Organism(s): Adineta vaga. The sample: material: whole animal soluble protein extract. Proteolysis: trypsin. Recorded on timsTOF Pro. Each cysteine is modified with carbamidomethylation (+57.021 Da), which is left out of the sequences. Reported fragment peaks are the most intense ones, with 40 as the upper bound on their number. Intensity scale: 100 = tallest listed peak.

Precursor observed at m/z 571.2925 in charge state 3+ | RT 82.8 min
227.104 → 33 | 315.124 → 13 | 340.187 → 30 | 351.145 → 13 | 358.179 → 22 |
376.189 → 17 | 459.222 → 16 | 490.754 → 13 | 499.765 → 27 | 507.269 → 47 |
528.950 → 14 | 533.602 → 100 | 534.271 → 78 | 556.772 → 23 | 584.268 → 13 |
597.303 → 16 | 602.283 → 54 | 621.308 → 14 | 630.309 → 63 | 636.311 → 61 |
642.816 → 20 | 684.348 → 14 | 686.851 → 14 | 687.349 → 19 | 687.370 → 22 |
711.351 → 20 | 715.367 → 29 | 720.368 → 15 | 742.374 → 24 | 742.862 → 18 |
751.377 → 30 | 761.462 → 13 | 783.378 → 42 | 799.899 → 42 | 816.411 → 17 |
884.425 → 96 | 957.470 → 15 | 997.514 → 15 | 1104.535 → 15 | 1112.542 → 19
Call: IPEIFDLTFEHTLH
Posterior probability: 99%
Could also be: none close
Molecular formula: C81H118N18O23; Intensity explained: 68%; Bond coverage: 10 of 13; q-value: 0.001; Stretches of unproven order: H11-H14
Identified fragments: internal-PE 227.104; b3 340.187; internal-IFD 376.189; y4 507.269; y13 3+ 533.602; y9 2+ 556.772; internal-PEIFD 602.283; y10-H2O 2+ 621.308; y10 2+ 630.309; y5 636.311; y11 2+ 686.851; y11 2+ isotope 687.349; a6 687.370; b6 715.367; y12-H2O 2+ 742.374; y12 2+ 751.377; y6 783.378; y13 2+ 799.899; y7 884.425; y8 997.514; y9 1112.542